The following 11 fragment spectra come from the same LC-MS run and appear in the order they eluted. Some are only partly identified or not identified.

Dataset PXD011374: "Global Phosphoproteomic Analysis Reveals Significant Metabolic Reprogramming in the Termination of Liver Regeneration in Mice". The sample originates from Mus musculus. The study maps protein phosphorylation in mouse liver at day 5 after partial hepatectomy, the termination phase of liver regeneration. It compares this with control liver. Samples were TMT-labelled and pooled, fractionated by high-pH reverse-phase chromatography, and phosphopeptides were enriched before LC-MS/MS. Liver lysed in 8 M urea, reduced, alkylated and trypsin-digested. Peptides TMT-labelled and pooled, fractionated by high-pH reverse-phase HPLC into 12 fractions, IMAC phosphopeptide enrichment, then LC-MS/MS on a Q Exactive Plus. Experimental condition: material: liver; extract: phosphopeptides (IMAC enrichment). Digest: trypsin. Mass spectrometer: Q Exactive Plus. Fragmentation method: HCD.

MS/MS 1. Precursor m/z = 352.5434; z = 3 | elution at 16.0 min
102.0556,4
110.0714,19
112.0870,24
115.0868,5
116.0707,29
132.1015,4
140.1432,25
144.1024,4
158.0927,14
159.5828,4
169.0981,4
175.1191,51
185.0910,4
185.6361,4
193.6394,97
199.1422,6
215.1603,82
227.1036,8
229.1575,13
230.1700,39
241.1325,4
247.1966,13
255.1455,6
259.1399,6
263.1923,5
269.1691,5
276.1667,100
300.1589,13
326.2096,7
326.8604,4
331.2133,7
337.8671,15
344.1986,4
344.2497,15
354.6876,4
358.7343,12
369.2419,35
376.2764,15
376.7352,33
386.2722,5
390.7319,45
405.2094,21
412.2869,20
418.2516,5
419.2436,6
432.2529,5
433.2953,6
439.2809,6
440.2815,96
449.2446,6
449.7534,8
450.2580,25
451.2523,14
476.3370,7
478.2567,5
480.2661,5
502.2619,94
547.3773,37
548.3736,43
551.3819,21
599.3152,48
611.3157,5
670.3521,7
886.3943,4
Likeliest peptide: [+229.1629]-RAPPETR
Probability correct: 0.99
Chemical formula: C42[13C]4H79N14[15N]O13
Explained intensity: 55%
Species: Mus musculus
Annotated peaks:
276.1667	y2
193.6394	b1^2
440.2815	b2-17
502.2619	y4
175.1191	y1
599.3152	y5
390.7319	b5^2
230.1700	cleaved tag
112.0870	immonium R-17
405.2094	y3
158.0927	y1-17
229.1575	b2^2
300.1589	y5^2
227.1036	int PE
670.3521	y6
326.2096	b4^2
259.1399	y2-17
432.2529	b6-18^2
269.1691	b3-17^2
386.2722	b1
169.0981	int AP
102.0556	immonium E

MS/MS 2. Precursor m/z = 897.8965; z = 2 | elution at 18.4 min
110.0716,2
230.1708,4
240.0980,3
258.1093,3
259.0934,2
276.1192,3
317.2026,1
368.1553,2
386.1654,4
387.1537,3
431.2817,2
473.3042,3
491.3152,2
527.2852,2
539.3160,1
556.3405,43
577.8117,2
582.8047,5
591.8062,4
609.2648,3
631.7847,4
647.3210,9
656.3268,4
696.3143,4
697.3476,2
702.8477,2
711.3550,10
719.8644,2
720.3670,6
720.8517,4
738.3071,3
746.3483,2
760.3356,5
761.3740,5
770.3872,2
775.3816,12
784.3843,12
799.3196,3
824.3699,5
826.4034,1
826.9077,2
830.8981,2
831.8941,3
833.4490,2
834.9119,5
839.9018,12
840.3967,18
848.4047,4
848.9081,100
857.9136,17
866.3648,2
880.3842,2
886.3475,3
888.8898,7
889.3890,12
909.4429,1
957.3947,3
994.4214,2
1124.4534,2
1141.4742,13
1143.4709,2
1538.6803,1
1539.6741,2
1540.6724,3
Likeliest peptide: [+229.1629]-SRT[+79.9663]PSASHEEQQE
Probability correct: 0.99
Chemical formula: C66[13C]4H113N21[15N]O31P
Explained intensity: 65%
Species: Mus musculus
Annotated peaks:
848.9081	precursor-98^2
556.3405	b3-98
1141.4742	y10
889.3890	precursor-17^2
775.3816	b12-98^2
711.3550	b11-98^2
647.3210	b10-98^2
888.8898	precursor-18^2
824.3699	b12^2
760.3356	b11^2
582.8047	b9-98^2
386.1654	y3-18
696.3143	b10^2
230.1708	cleaved tag
631.7847	b9^2
473.3042	b2
276.1192	y2
258.1093	y2-18
799.3196	y6
886.3475	y7
387.1537	y3-17
609.2648	int PSASHE
957.3947	y8
1124.4534	y10-17
110.0716	immonium H
259.0934	y2-17
909.4429	b6
317.2026	b1

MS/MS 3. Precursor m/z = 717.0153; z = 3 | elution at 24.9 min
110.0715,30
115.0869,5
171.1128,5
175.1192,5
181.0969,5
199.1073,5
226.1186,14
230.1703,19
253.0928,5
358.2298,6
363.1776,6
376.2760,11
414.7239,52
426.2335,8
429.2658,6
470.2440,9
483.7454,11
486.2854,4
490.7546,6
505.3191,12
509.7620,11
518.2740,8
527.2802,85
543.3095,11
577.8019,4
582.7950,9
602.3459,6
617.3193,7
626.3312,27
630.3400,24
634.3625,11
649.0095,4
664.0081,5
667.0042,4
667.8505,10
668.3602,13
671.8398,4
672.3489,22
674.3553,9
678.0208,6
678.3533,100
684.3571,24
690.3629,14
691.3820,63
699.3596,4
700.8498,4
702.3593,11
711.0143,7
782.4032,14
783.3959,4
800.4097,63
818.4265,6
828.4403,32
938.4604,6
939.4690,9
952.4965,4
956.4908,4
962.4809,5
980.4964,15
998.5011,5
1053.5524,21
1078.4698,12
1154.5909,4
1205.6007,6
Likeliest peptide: [+229.1629]-GAAGGSST[+79.9663]PTPQHGEEK[+229.1629]
Probability correct: 0.85
Next best: [+229.1629]-GAAGGSS[+79.9663]TPTPQHGEEK[+229.1629] - 0.15
The peaks do not settle the modification site.
Chemical formula: C81[13C]8H144N23[15N]2O34P
Explained intensity: 68%
Species: Mus musculus
Annotated peaks (first sequence):
527.2802	y7^2
691.3820	y4
800.4097	b8-98
414.7239	y5^2
828.4403	y5
110.0715	immonium H
626.3312	y9^2
684.3571	precursor-98^3
630.3400	b6
1053.5524	y7
230.1703	cleaved tag
226.1186	int PQ
1078.4698	b10-18
505.3191	y2
376.2760	y1
543.3095	b5
634.3625	y3
667.8505	y10-98^2
674.3553	y4-17
470.2440	y6-17^2
939.4690	y6-17
518.2740	y7-18^2
617.3193	y9-18^2
711.0143	precursor-18^3
358.2298	b2
602.3459	a6
363.1776	int PQH
429.2658	b3
199.1073	int PT
998.5011	b10-98
171.1128	int PT-28
181.0969	int PT-18
486.2854	b4
699.3596	b7-18
956.4908	y6
783.3959	y13-98^2
1154.5909	y8
577.8019	y8^2

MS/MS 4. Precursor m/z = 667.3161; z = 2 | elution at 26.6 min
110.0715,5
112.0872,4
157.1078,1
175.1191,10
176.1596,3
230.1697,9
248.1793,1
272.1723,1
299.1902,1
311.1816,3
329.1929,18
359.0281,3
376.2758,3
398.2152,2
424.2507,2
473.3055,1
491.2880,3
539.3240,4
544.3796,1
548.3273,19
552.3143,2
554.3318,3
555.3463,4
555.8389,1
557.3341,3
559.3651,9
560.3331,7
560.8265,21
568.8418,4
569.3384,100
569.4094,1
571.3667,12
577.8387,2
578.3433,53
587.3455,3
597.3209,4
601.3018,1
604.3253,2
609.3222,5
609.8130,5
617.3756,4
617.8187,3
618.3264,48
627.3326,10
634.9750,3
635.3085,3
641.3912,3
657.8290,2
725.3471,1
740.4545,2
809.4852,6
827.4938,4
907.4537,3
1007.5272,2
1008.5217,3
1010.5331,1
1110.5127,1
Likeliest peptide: [+229.1629]-SRVS[+79.9663]VS[+79.9663]PGR
Probability correct: 0.75
Next best: [+229.1629]-S[+79.9663]RVSVS[+79.9663]PGR - 0.20
The peaks do not settle the modification site.
Species: Mus musculus
Annotated peaks (first sequence):
618.3264	precursor-98^2
329.1929	y3
175.1191	y1
230.1697	cleaved tag
555.3463	b3-17
112.0872	immonium R-17
907.4537	b6-98
641.3912	b4-98
311.1816	y3-18
398.2152	y4-98
740.4545	b5-98
473.3055	b2
544.3796	a3
157.1078	y1-18

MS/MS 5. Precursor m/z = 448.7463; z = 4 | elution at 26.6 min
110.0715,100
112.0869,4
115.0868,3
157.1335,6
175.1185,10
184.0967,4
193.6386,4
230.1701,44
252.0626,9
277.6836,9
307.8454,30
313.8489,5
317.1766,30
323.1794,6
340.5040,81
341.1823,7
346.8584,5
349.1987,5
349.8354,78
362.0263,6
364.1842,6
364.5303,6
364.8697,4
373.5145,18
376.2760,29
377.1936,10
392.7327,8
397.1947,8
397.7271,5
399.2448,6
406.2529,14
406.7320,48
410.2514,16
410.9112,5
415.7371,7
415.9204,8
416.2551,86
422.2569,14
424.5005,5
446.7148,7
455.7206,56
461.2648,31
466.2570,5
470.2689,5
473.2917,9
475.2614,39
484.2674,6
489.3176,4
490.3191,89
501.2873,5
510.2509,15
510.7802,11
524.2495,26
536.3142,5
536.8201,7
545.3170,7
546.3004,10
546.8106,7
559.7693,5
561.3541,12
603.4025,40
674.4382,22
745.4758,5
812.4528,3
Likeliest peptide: [+229.1629]-RVS[+79.9663]GSGGHAAINK[+229.1629]
Probability correct: 0.85
Next best: [+229.1629]-RVSGS[+79.9663]GGHAAINK[+229.1629] - 0.15
The peaks do not settle the modification site.
Chemical formula: C67[13C]8H129N22[15N]2O24P
Explained intensity: 56%
Species: Mus musculus
Annotated peaks (first sequence):
110.0715	immonium H
490.3191	y2
349.8354	b8^3
455.7206	b7^2
406.7320	b7-98^2
230.1701	cleaved tag
603.4025	y3
475.2614	b8-98^2
376.2760	y1
524.2495	b8^2
674.4382	y4
373.5145	b9^3
510.7802	b9-98^2
546.3004	b10-98^2
277.6836	b3-98^2
473.2917	y2-17
397.1947	b10^3
446.7148	b7-18^2
559.7693	b9^2
745.4758	y5
112.0869	immonium R-17
193.6386	b1^2
812.4528	b7-98

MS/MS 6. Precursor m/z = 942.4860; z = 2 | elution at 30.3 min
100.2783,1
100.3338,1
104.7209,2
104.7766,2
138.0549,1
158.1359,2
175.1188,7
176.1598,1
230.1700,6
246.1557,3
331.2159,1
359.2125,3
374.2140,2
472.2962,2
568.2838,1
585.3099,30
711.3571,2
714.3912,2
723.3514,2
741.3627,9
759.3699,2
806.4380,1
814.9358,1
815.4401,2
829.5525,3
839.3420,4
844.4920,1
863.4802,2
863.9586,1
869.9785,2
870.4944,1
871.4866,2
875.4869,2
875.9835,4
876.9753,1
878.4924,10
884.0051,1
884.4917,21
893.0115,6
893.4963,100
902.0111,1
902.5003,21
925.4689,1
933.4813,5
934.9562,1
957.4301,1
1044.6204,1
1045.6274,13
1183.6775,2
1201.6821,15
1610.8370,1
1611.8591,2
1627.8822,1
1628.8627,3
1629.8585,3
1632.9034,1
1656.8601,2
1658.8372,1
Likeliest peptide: [+229.1629]-ELK[+229.1629]TDSS[+79.9663]PNQAR
Probability correct: 0.95
Next best: [+229.1629]-ELK[+229.1629]TDS[+79.9663]SPNQAR - 0.05
The peaks do not settle the modification site.
Chemical formula: C70[13C]8H133N20[15N]2O29P
Explained intensity: 65%
Species: Mus musculus
Annotated peaks (first sequence):
893.4963	precursor-98^2
585.3099	y5
1201.6821	b7-98
1045.6274	b5
741.3627	y7-98
175.1188	y1
230.1700	cleaved tag
933.4813	precursor-18^2
839.3420	y7
246.1557	y2
359.2125	b1
829.5525	b3
374.2140	y3
1611.8591	b11-98
714.3912	y11-98^2
472.2962	b2
806.4380	b11-98^2
568.2838	y5-17
331.2159	a1
957.4301	y9-98

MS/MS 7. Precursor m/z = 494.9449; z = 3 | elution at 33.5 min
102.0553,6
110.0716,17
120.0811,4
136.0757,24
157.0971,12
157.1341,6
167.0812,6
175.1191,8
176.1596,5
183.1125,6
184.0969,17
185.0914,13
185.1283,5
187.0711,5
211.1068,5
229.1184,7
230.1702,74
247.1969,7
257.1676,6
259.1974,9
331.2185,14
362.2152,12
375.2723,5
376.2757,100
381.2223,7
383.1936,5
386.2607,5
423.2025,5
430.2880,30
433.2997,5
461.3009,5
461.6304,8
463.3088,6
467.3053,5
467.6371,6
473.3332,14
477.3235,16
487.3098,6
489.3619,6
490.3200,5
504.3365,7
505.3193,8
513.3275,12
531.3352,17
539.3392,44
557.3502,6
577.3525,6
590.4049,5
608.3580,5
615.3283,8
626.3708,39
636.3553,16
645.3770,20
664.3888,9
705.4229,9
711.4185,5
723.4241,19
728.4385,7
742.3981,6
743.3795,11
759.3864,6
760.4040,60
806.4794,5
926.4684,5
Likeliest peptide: [+229.1629]-TVTNDPSYK[+229.1629]
Probability correct: 0.99
Chemical formula: C60[13C]8H109N13[15N]2O21
Explained intensity: 62%
Species: Mus musculus
Annotated peaks:
376.2757	y1
230.1702	cleaved tag
760.4040	b5
539.3392	y2
626.3708	y3
430.2880	b2
136.0757	immonium Y
645.3770	b4
723.4241	y4
531.3352	b3
331.2185	b1
185.0914	int PS
157.0971	int PS-28
513.3275	b3-18
362.2152	y4^2
743.3795	b5-17
742.3981	b5-18
167.0812	int PS-18
608.3580	y3-18

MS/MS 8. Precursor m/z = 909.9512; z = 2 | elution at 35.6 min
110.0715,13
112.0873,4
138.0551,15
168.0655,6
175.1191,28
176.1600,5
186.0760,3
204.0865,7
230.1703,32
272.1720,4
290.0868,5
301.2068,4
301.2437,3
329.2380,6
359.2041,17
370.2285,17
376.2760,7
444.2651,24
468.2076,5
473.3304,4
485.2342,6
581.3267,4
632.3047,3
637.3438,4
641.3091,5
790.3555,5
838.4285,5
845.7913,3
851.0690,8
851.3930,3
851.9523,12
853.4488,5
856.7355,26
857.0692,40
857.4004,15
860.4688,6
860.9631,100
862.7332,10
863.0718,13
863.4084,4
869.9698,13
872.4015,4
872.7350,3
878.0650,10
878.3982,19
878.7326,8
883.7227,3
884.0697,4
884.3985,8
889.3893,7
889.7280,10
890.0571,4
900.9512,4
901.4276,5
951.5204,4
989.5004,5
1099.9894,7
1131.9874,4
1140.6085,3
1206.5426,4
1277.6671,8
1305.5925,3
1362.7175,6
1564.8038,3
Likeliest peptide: [+229.1629]-VDHGAEIITQS[+79.9663]PSR
Probability correct: 0.90
Next best: [+229.1629]-VDHGAEIIT[+79.9663]QSPSR - 0.10
The peaks do not settle the modification site.
Chemical formula: C71[13C]4H125N21[15N]O28P
Explained intensity: 42%
Species: Mus musculus
Annotated peaks (first sequence):
860.9631	precursor-98^2
230.1703	cleaved tag
175.1191	y1
444.2651	b2
359.2041	y3
110.0715	immonium H
1277.6671	y12-98
329.2380	b1
1362.7175	b11-98
901.4276	precursor-17^2
838.4285	b6
112.0873	immonium R-17
951.5204	b7
581.3267	b3
900.9512	precursor-18^2
301.2437	a1
1140.6085	y11-98

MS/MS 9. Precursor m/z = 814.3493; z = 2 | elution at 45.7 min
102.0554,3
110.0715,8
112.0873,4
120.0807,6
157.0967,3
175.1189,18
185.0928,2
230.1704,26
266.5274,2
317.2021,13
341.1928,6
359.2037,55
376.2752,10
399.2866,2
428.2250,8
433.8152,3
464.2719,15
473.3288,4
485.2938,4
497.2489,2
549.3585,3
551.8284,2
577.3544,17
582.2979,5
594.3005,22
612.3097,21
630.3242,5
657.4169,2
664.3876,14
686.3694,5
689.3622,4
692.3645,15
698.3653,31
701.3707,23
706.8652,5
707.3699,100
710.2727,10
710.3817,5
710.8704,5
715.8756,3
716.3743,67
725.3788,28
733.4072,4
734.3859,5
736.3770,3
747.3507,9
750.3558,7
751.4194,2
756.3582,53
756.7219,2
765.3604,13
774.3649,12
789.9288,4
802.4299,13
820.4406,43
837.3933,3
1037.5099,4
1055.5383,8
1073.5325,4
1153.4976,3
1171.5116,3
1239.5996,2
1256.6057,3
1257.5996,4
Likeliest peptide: [+229.1629]-SFISSS[+79.9663]PSS[+79.9663]PSR
Probability correct: 0.95
Chemical formula: C60[13C]4H105N16[15N]O28P2
Explained intensity: 34%
Species: Mus musculus
Annotated peaks:
359.2037	y3
820.4406	b6-98
230.1704	cleaved tag
612.3097	y6-98
175.1189	y1
577.3544	b3
464.2719	b2
664.3876	b4
765.3604	precursor-98^2
317.2021	b1
428.2250	y4-98
120.0807	immonium F
341.1928	y3-18
733.4072	b5-18
112.0873	immonium R-17
549.3585	a3
751.4194	b5

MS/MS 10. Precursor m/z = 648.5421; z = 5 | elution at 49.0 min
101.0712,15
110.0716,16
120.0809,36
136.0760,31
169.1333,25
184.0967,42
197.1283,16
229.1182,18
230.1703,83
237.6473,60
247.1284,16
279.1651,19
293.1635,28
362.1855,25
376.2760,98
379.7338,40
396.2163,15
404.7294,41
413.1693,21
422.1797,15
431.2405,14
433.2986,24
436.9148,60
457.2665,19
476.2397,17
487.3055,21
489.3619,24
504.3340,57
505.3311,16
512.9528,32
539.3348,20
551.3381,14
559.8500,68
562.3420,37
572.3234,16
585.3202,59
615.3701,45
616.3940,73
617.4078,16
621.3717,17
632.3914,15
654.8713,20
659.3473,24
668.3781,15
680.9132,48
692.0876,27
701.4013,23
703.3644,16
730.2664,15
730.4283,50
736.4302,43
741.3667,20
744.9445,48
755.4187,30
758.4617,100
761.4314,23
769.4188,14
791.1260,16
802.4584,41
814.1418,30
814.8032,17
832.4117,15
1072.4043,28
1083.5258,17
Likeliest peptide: [+229.1629]-SAS[+79.9663]QSS[+79.9663]LDK[+229.1629]LDQELK[+229.1629]EQQK[+229.1629]
Probability correct: 0.45
Next best: [+229.1629]-SAS[+79.9663]QS[+79.9663]SLDK[+229.1629]LDQELK[+229.1629]EQQK[+229.1629] - 0.40; [+229.1629]-S[+79.9663]ASQS[+79.9663]SLDK[+229.1629]LDQELK[+229.1629]EQQK[+229.1629] - 0.05
The peaks do not settle the modification site.
Species: Mus musculus
Annotated peaks (first sequence):
376.2760	y1
230.1703	cleaved tag
616.3940	y6^2
559.8500	y5^2
585.3202	b4-98
504.3340	y2
730.4283	y12^3
744.9445	y8^2
680.9132	y7^2
615.3701	y3-17
736.4302	y8-17^2
802.4584	y9^2
692.0876	y11^3
701.4013	int DK[+229.1629]LD
761.4314	y4
487.3055	y2-17
101.0712	immonium Q
632.3914	y3
551.3381	y5-17^2

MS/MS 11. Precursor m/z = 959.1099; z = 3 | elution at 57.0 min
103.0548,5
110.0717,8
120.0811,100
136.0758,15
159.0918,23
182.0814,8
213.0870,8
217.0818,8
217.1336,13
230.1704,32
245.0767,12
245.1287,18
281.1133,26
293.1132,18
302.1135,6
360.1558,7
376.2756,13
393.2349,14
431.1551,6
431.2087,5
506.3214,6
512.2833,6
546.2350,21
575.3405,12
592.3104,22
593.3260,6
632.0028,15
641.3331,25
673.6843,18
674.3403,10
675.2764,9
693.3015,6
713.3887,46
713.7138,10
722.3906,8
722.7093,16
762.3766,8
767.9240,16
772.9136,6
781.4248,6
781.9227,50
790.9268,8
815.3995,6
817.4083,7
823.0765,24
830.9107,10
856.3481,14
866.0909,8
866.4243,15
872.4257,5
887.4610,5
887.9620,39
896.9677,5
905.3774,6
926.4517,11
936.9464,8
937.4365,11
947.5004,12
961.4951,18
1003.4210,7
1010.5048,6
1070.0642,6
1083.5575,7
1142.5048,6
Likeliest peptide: [+229.1629]-YIS[+79.9663]GSSFK[+229.1629]DHPDFPFWDEY
Probability correct: 0.75
Next best: [+229.1629]-YISGS[+79.9663]SFK[+229.1629]DHPDFPFWDEY - 0.10; [+229.1629]-YISGSS[+79.9663]FK[+229.1629]DHPDFPFWDEY - 0.10
The peaks do not settle the modification site.
Species: Mus musculus
Annotated peaks (first sequence):
120.0811	immonium F
781.9227	b10-98^2
713.3887	b9-98^2
887.9620	b12-98^2
230.1704	cleaved tag
159.0918	immonium W
546.2350	int PFWD
245.1287	int FP
293.1132	y2-18
961.4951	b13-98^2
136.0758	immonium Y
856.3481	y6
393.2349	b1
217.1336	int FP-28
575.3405	b3-98
245.0767	int DE
926.4517	precursor-98^3
830.9107	b10^2
675.2764	int PFWDE
213.0870	int PD
762.3766	b9^2
936.9464	b12^2
182.0814	y1
110.0717	immonium H
217.0818	int DE-28
360.1558	int PDF
1083.5575	b15-98^2
1003.4210	y7
302.1135	int WD
431.1551	int WDE
506.3214	b2
431.2087	int PFW